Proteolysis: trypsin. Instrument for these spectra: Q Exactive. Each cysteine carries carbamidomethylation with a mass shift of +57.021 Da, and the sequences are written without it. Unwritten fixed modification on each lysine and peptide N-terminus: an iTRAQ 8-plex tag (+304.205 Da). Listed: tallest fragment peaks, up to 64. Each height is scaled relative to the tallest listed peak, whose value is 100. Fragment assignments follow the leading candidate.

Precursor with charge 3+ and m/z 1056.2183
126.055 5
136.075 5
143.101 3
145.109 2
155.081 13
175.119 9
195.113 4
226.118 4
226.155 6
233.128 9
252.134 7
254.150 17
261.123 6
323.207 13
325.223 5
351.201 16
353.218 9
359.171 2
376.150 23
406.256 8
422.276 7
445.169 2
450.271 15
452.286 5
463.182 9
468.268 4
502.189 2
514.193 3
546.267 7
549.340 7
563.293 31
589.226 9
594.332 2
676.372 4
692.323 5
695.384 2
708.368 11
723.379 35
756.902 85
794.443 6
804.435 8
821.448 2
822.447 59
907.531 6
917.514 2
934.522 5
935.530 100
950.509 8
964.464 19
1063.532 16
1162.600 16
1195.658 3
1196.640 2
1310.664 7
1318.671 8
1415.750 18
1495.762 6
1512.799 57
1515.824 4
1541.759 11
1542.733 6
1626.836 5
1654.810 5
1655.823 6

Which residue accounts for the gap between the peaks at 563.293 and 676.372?
The separation is 113.079, consistent with leucine or isoleucine (L/I) at residue mass 113.084.

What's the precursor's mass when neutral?
Applying (m/z − 1.00728) × 3 yields 3165.633 Da.

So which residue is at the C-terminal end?
That is arginine (R).

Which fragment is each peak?
175.119,y(1)
563.293,y(4)
676.372,y(5)
804.435,y(6)
964.464,y(7)
1063.532,y(8)
1162.600,y(9)
1318.671,y(11)
1415.750,y(12)
708.368,y(12)++
1512.799,y(13)
756.902,y(13)++
406.256,b(1)
594.332,b(3)
723.379,b(4)
822.447,b(5)
935.530,b(6)
1195.658,b(8)
1310.664,b(9)
1541.759,b(12)
546.267,y(4)-NH3
1495.762,y(13)-NH3
917.514,b(6)-H2O
695.384,a(4)
155.081,internal PG
195.113,internal PP
226.118,internal PQ
233.128,internal PY-CO
252.134,internal PPG
254.150,internal PGV
261.123,internal PY
351.201,internal PPGV
353.218,internal PGVV
359.171,internal VVC
376.150,internal PYD
450.271,internal PPGVV
452.286,internal PGVVV
463.182,internal PYDS
549.340,internal PPGVVV
136.075,imm. Y

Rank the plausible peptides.
TSTEVLPYDSSGIPPGVVVCQLPQYR
Confidence: almost certain, 99%

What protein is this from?
F-box only protein 50 (F2X8D1), residues 85 to 110.

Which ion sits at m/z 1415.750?
Peak at m/z 1415.750, assigned y(12): the last 12 residues (PGVVVCQLPQYR), charge 1+.